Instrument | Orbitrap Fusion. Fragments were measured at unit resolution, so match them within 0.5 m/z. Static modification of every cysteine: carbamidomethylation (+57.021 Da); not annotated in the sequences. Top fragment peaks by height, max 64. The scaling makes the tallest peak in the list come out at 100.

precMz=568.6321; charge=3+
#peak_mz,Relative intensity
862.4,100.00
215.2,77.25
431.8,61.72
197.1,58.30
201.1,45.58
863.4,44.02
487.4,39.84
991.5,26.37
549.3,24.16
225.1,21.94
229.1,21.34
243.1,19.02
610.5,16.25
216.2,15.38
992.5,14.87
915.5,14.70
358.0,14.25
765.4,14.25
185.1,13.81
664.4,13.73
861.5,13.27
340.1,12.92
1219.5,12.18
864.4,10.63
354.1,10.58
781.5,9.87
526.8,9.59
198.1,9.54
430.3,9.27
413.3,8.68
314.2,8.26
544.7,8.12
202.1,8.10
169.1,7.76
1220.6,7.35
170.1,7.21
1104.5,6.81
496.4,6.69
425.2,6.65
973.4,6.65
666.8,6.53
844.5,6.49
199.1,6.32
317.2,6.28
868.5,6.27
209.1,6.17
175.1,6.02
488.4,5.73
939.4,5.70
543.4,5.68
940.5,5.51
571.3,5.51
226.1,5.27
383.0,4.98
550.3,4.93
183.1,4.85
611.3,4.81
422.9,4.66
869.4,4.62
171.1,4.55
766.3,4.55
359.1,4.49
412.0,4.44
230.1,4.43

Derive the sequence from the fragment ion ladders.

Charge 3+ and m/z 568.6321 put the neutral mass of the precursor at 1702.874 Da.

y ladder, read from the C-terminal end, beginning with water plus a proton (19.018):
y(n) 185.1: +166.1 = a gap, left open
y(n) 314.2: +129.1 = E
y(n) 413.3: +99.1 = V
y(n) 549.3: +136.0 = a gap, left open
y(n) 664.4: +115.1 = D
y(n) 765.4: +101.0 = T
y(n) 862.4: +97.0 = P
y(n) 991.5: +129.1 = E
y(n) 1104.5: +113.0 = L/I
y(n) 1219.5: +115.0 = D
From the last y ion to the intact peptide (MH+): 484.4 = a gap, left open

Start at 1.007 (a proton) and follow the b series from the N-terminus:
b2 243.1: +242.1 = possibly E + L/I, or K/Q + N (order not shown)
b(n) 939.4: +696.3 = a gap, left open

From b 243.1, y 1219.5 and the neutral mass: 242.3 = possibly E + L/I, or K/Q + N (order not shown)

From these steps alone: (242.1 Da)(242.3 Da)DLEPTD(136.0 Da)VE(166.1 Da). I and L are not distinguished.

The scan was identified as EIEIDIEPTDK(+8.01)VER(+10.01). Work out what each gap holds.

Gap 242.1 -> EI (242.127)
Gap 242.3 -> EI (242.127)
Gap 136.0 -> K(+8.01) (136.109)
Gap 166.1 -> R(+10.01) (166.109)
Its calculated mass is 1702.874 Da, and the precursor gives 1702.874.

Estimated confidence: firm
What each peak is: 185.1 (y(1)) | 215.2 (a(2)) | 225.1 (b(2)-H2O) | 243.1 (b(2)) | 314.2 (y(2)) | 354.1 (b(3)-H2O) | 413.3 (y(3)) | 422.9 (y(7)-H2O^2) | 431.8 (y(7)^2) | 487.4 (y(8)-H2O^2) | 496.4 (y(8)^2) | 549.3 (y(4)) | 550.3 (y(4) isotope) | 610.5 (y(10)^2) | 664.4 (y(5)) | 666.8 (y(11)^2) | 765.4 (y(6)) | 766.3 (y(6) isotope) | 844.5 (y(7)-H2O) | 862.4 (y(7)) | 863.4 (y(7) isotope) | 939.4 (b(8)) | 973.4 (y(8)-H2O) | 991.5 (y(8)) | 992.5 (y(8) isotope) | 1104.5 (y(9)) | 1219.5 (y(10)) | 1220.6 (y(10) isotope)